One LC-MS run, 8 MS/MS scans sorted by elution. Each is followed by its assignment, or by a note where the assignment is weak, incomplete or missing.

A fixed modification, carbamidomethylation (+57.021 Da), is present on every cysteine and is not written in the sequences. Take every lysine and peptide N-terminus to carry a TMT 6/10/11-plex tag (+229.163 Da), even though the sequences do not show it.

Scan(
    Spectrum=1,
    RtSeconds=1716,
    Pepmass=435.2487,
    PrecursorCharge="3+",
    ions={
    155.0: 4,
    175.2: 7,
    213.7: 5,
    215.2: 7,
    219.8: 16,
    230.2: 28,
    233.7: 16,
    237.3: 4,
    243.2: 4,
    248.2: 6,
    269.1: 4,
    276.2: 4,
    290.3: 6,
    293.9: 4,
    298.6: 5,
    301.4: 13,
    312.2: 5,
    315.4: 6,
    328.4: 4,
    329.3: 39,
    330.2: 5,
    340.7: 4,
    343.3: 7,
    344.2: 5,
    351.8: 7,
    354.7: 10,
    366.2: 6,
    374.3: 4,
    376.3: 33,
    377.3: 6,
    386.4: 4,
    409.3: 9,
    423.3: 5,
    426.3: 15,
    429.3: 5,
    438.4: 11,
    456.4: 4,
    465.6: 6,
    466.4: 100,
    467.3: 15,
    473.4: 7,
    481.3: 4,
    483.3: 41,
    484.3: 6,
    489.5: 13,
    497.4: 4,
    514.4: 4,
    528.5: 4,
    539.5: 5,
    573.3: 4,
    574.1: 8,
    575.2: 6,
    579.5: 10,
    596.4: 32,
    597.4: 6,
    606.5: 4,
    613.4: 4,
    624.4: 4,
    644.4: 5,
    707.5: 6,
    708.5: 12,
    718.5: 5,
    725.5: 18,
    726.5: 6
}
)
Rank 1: no confident match

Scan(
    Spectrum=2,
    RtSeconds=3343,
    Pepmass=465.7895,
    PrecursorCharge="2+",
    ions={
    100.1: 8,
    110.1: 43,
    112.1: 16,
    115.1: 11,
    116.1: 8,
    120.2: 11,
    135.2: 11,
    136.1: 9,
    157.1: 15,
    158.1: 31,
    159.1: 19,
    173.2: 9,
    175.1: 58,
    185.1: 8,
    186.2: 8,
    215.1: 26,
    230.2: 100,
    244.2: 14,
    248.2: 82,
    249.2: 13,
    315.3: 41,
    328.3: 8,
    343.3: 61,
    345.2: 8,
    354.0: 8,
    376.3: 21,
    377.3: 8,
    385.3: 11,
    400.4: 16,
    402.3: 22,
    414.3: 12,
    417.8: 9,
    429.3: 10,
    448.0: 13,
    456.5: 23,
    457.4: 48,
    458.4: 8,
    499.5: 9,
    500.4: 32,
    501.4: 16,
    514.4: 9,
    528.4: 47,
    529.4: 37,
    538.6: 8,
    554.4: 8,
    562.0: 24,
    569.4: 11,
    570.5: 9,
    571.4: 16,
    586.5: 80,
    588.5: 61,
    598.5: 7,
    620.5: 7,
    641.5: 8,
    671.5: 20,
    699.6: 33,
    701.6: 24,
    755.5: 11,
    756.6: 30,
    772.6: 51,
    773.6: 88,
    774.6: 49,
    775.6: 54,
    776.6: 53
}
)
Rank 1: no confident match

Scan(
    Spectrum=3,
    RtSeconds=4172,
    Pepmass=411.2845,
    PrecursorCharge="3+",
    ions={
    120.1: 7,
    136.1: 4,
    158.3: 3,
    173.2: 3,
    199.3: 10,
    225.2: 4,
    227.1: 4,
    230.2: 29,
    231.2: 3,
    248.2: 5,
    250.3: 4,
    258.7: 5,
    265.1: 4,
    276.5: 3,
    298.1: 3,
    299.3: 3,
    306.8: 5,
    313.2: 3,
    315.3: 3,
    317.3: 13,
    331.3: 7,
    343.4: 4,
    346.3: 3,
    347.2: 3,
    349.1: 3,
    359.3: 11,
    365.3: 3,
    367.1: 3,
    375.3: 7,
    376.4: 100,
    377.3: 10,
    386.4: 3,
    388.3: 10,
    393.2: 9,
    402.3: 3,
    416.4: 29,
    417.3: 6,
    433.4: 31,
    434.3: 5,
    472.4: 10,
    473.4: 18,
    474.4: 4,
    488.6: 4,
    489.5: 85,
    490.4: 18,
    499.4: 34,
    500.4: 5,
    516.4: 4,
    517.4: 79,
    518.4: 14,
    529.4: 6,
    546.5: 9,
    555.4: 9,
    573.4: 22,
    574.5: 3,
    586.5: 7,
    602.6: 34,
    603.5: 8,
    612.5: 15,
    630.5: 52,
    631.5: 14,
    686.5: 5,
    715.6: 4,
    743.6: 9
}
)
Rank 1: SVTLLIK (prob. 0.80) or SSLIILK (prob. 0.10)
Annotated peaks, assuming the first: y1 at 376.4, y2 at 489.5, y3 at 602.6, y4 at 715.6, b1 at 317.3, b2 at 416.4, b3 at 517.4, b4 at 630.5, b5 at 743.6, y1-NH3 at 359.3, y2-NH3 at 472.4, b3-H2O at 499.4, b4-H2O at 612.5, a2 at 388.3, y1 13C at 377.3, b2 13C at 417.3, y2 13C at 490.4, b3-H2O 13C at 500.4, b3 13C at 518.4, y3 13C at 603.5, b4 13C at 631.5

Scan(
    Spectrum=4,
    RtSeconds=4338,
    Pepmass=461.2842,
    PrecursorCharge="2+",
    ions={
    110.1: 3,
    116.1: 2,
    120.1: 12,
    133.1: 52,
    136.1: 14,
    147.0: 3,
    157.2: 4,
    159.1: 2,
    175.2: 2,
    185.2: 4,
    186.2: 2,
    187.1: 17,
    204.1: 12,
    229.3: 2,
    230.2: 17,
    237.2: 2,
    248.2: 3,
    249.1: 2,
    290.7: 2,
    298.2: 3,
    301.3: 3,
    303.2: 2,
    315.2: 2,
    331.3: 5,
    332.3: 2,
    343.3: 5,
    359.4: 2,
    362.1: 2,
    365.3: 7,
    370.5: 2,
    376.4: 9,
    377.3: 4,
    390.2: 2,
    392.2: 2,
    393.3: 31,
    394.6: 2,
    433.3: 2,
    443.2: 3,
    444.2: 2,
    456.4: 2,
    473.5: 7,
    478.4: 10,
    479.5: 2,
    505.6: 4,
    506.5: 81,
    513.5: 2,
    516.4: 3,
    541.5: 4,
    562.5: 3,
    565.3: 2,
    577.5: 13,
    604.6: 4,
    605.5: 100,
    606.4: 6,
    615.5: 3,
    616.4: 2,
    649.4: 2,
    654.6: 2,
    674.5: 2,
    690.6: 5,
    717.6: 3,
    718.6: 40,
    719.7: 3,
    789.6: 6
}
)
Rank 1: no reliable match

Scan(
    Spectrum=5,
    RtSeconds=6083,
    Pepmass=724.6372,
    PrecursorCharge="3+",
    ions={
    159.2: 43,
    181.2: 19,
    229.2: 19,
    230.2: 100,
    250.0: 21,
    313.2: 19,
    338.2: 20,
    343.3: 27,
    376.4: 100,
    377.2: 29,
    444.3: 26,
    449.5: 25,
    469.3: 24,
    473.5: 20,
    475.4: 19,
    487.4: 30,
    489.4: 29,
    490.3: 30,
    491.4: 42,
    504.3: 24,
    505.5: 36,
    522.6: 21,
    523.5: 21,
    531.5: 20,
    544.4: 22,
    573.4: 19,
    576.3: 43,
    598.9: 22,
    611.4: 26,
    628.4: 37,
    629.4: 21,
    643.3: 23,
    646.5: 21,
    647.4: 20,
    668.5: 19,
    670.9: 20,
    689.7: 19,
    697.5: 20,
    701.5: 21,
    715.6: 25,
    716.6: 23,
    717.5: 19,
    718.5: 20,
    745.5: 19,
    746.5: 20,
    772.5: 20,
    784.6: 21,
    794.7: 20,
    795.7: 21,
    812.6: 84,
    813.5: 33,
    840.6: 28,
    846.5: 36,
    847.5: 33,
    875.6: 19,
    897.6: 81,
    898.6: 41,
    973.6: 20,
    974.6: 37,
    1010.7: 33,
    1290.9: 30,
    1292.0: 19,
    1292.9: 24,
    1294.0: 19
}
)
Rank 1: not identified

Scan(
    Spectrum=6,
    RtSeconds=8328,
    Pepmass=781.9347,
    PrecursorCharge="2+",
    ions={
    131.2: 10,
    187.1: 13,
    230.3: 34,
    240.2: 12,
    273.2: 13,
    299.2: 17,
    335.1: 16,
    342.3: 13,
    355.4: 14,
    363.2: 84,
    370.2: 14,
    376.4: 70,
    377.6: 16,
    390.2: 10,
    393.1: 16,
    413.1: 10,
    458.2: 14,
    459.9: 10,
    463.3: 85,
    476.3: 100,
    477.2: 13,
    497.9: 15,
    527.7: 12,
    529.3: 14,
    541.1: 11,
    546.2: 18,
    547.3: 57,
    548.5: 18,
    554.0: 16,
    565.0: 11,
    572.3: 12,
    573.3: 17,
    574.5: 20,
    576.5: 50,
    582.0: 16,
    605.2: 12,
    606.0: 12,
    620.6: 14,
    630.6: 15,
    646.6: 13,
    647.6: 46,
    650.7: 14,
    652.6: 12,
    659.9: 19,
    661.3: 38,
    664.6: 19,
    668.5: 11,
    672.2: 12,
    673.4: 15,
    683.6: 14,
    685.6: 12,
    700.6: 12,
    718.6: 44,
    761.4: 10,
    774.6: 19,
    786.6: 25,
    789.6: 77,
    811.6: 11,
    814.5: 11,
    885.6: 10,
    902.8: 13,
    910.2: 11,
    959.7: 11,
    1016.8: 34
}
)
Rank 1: EMNGIEINGK (prob. 0.55) or none of these (prob. 0.45)
Annotated peaks: y1 at 376.4, y3 at 547.3, y5 at 789.6, y6 at 902.8, y7 at 959.7, b4 at 661.3, b5 at 774.6, b7 at 1016.8, a3 at 576.5, b6-H2O or y6-NH3 at 885.6, y1 13C at 377.6, y3 13C at 548.5

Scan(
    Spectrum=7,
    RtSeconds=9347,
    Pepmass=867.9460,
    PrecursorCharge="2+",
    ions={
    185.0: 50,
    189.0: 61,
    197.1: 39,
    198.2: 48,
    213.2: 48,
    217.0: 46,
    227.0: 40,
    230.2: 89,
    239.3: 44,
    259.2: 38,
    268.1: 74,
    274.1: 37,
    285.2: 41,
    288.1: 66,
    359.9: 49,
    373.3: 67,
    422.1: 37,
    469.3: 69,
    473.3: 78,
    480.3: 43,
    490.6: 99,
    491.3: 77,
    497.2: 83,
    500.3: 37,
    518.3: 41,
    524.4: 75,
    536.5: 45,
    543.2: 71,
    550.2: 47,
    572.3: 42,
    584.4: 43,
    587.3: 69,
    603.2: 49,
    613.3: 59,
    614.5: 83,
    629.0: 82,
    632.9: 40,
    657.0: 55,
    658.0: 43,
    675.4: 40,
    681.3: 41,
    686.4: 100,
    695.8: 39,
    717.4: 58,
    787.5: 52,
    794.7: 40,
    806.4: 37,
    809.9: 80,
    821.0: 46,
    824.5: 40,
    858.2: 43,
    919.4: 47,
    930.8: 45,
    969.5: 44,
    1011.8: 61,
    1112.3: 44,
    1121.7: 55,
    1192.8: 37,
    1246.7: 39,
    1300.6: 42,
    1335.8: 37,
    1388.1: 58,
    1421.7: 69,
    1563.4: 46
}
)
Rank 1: no confident match

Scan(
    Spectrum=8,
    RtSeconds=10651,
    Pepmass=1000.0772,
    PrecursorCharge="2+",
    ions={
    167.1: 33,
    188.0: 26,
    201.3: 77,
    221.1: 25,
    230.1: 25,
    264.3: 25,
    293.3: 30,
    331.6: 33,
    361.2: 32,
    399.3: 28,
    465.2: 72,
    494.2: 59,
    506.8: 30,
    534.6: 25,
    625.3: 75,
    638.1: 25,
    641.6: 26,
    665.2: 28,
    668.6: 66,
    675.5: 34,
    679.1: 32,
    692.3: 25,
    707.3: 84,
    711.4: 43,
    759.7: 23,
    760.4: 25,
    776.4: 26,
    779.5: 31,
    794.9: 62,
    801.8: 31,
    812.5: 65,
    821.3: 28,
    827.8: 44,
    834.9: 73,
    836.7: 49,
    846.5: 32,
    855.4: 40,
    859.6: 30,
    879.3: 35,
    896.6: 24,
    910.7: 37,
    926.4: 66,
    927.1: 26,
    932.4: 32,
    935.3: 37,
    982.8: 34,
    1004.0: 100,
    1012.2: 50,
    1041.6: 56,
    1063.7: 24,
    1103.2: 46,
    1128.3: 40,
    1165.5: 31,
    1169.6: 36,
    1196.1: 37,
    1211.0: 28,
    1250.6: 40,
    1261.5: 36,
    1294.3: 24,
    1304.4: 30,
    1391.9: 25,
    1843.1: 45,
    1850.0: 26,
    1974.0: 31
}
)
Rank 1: no confident match

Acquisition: Sample origin: Homo sapiens. Digested with trypsin. Mass spectrometer: Orbitrap Fusion. Fragmentation method: HCD. Low-resolution MS/MS; allow 0.5 m/z on fragment masses.